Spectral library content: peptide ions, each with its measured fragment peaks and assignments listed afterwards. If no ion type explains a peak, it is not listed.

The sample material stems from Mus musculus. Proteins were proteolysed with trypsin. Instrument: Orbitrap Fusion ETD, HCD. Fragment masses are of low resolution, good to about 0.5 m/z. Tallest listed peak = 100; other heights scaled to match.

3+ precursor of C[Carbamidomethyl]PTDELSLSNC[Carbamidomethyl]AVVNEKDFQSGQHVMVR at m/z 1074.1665
mz[175.10]=14 y1
mz[258.07]=15 b2
mz[359.14]=18 b3
mz[405.22]=13 y3
mz[474.23]=20 b4
mz[603.31]=24 b5
mz[641.33]=13 y5
mz[716.39]=29 b6
mz[717.30]=10 b6 iso1
mz[785.40]=15 b7-H2O
mz[826.51]=11 y7
mz[838.13]=18 y14(2+)
mz[887.44]=17 y15(2+)
mz[898.49]=10 b8-H2O
mz[913.54]=18 y8
mz[937.27]=18 y16(2+)
mz[972.51]=11 y17(2+)
mz[988.85]=10 y26(3+)
mz[1021.13]=32 y27(3+)
mz[1052.81]=26 y18(2+)
mz[1109.78]=33 y19(2+)
mz[1145.69]=13 b20-H2O(2+)
mz[1153.32]=100 y20(2+)
mz[1188.64]=18 y10
mz[1189.54]=14 y10 iso1
mz[1209.88]=54 y21(2+)
mz[1253.39]=99 y22(2+)
mz[1303.69]=16 y11
mz[1304.73]=13 y11 iso1
mz[1309.89]=44 y23(2+)
mz[1374.40]=35 y24(2+)
mz[1431.88]=20 y12 or y25(2+)
mz[1482.48]=17 y26(2+)
mz[1674.81]=10 y14
Confidence in the match: firm